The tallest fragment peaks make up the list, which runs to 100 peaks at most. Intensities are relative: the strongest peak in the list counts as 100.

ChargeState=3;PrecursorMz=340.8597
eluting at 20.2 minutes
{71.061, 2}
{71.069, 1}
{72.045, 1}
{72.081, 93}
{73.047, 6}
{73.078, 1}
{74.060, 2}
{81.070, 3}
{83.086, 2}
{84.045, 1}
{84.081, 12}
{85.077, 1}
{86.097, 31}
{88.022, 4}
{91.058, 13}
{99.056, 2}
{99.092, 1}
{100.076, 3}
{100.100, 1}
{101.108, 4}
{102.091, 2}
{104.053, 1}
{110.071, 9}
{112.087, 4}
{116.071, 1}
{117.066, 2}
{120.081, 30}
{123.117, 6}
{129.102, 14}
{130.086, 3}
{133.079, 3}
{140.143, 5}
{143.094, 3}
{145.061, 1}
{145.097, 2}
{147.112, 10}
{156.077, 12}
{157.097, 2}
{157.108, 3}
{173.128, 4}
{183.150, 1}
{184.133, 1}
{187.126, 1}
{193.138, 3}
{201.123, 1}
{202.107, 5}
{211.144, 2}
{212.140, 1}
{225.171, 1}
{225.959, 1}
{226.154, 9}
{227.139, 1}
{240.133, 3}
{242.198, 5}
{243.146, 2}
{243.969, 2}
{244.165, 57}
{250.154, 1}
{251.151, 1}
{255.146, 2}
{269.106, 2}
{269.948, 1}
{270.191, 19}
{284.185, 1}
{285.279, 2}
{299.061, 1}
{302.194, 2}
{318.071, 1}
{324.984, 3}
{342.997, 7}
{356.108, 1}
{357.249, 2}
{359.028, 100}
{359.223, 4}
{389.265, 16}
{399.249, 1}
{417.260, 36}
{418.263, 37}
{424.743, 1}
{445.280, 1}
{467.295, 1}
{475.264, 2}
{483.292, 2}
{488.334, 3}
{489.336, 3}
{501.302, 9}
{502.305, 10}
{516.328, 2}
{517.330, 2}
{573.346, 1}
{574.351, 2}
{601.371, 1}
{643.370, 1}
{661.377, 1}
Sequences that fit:
1. ATMHILVVH [likely]
Neutral mass: 1019.557 Da
Peak annotations:
m/z 72.081: immonium V
m/z 74.060: immonium T
m/z 86.097: immonium L/I
m/z 104.053: immonium M
m/z 110.071: immonium H
m/z 145.097: a2
m/z 156.077: y1
m/z 255.146: y2
m/z 359.223: y6 2+
m/z 424.743: y7 2+
m/z 467.295: y4
m/z 475.264: y8 2+

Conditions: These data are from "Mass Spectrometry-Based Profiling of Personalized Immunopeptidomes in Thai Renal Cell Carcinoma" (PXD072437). organism=Homo sapiens. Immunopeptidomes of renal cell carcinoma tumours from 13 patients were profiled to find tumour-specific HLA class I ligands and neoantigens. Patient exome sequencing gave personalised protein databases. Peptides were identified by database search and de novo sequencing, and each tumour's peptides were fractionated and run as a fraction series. Conditions of this sample: material: kidney tumour tissue; clinical group: renal cell carcinoma; extract: HLA class I immunopeptides (W6/32 immunoprecipitation); fraction: 3. The spectra come from peptides that were not subjected to protease digestion. Recorded on Q Exactive HF.